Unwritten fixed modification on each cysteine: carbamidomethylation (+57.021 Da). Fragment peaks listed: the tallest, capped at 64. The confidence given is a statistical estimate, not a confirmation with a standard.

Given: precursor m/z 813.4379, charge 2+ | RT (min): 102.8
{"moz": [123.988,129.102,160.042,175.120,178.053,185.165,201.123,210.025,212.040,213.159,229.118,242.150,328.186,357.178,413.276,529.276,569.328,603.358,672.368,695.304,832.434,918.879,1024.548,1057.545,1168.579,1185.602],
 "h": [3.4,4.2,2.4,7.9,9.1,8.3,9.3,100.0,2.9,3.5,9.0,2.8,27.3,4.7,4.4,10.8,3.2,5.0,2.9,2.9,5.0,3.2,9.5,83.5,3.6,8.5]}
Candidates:
  LVDLQPQGGDALIMR | 0.99
PTMs: none | Share of listed intensity explained: 57% | Backbone bonds with an ion: 7 of 14 | Species: Pseudomonas aeruginosa | Precursor neutral mass: 1624.861 Da | Order not fixed by the main ion series: L1-V2, P6-Q7, G8-D10, A11-M14
Explained peaks: 175.120 y1, 185.165 a2, 201.123 int. DL-CO, 213.159 b2, 229.118 int. DL, 242.150 int. LQ, 328.186 b3, 357.178 int. DLQ, 529.276 y10 2+, 569.328 b5, 603.358 y5, 832.434 y8, 1057.545 y10, 1168.579 y11-NH3, 1185.602 y11

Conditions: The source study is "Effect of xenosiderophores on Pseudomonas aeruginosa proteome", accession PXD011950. Species of origin: Pseudomonas aeruginosa PAO1. Peptides were produced with trypsin as the protease. Which instrument? Q Exactive.